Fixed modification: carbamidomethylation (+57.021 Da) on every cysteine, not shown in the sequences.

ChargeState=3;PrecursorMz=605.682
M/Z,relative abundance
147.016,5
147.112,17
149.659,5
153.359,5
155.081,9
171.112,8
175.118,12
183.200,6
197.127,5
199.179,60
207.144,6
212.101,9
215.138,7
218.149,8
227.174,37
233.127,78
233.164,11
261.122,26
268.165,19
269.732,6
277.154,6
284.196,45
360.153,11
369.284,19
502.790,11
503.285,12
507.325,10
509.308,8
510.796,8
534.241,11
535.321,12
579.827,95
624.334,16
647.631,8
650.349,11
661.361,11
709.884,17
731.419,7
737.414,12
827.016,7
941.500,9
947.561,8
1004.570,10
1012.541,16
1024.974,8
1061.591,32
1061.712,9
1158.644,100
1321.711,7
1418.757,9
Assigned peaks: y(1) +K at 147.112; y(2) +A at 218.149; y(4) +KY at 509.308; y(5) +D at 624.334; y(6) +I at 737.414; y(8) +PL at 947.561; y(9) +G at 1004.570; y(9) 2+ at 502.790; y(10) +G at 1061.591; y(11) +P at 1158.644; y(11) 2+ at 579.827; y(12) +Y at 1321.711; y(12) 2+ at 661.361; y(13) +P at 1418.757; y(13) 2+ at 709.884; b(2) +IL at 227.174; b(3) +G at 284.196; a(2) at 199.179; internal PG at 155.081; internal LG at 171.112; internal PGG at 212.101; internal PY-CO at 233.127; internal PY at 261.122; internal GLP at 268.165; internal PGGPLI at 535.321
First choice: ILGLPYPGGPLIDKYAK (99%)
Modifications: none; Monoisotopic mass: 1814.0342 Da; Backbone bonds with an ion: 13 of 16; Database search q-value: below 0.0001

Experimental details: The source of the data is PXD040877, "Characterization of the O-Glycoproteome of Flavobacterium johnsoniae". Sample organism: Flavobacterium johnsoniae UW101. The sample: strain: UW101; material: soluble fraction; extract: SDS-PAGE gel bands, trypsin digest. Proteins were cut into peptides with trypsin. Analysis was carried out on Orbitrap Fusion Lumos.